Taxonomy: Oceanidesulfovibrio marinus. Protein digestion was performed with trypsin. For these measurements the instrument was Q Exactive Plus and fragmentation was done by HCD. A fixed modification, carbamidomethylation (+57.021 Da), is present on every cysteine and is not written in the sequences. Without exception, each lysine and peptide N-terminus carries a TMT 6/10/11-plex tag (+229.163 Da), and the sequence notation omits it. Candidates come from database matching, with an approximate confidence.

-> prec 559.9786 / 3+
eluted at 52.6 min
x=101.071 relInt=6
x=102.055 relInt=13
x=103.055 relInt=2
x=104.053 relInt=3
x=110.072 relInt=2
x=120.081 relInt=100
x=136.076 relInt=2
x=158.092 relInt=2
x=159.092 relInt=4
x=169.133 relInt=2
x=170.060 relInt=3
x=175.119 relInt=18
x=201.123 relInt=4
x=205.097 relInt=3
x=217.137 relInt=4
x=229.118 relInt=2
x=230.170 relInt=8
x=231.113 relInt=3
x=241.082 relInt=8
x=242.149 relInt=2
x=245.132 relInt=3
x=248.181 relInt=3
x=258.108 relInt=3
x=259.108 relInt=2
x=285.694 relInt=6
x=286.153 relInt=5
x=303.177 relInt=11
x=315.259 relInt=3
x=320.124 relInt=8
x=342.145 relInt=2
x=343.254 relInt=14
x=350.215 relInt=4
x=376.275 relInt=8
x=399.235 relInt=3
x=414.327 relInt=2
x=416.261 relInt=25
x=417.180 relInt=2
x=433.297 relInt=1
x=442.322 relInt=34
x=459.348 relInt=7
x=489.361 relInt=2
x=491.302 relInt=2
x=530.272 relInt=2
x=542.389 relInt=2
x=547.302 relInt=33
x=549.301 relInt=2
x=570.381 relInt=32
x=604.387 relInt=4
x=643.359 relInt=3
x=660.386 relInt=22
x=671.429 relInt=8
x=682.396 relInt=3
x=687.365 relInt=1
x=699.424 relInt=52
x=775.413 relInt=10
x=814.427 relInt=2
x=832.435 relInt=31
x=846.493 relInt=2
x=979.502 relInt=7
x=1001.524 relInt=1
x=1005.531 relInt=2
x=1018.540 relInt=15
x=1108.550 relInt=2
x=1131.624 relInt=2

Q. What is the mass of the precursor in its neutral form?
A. 1676.914 Da = 3 × (m/z − 1.00728).

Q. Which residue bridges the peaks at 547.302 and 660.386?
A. gap=113.084; residue=leucine or isoleucine (L/I); residue mass=113.084

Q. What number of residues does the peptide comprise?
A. 12 residues in total.

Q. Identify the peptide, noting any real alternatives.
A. LVQEFGDLMIQR [0.99]

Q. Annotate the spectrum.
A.
immonium Q	101.07
immonium E	102.06
immonium M	104.05
immonium F	120.08
y1-NH3	158.09
y1	175.12
int DL-CO	201.12
int FG	205.10
int LM-CO	217.14
int DL	229.12
intact tag	230.17
int IQ	242.15
int LM	245.13
int QE	258.11
y2-NH3	286.15
y2	303.18
a1	315.26
int FGD	320.12
b1	343.25
y3-NH3	399.24
a2	414.33
y3	416.26
int GDLM	417.18
b2	442.32
y4-NH3	530.27
a3	542.39
y4	547.30
b3	570.38
y5-NH3	643.36
y5	660.39
a4	671.43
b4-NH3	682.40
b4	699.42
y6	775.41
y7-H2O	814.43
y7	832.44
b5	846.49
y8	979.50
b7	1018.54
y9	1108.55
b8	1131.62

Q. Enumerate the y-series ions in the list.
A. y1, y2, y3, y4, y5, y6, y7, y8 and y9.

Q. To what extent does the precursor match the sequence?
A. m/z (calc) = 559.9780; error = +1.0 ppm.

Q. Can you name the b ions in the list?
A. b1, b2, b3, b4, b5, b7 and b8.

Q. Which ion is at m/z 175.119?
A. m/z 175.119 is assigned as y1, that is, the last residue (R), charge 1+.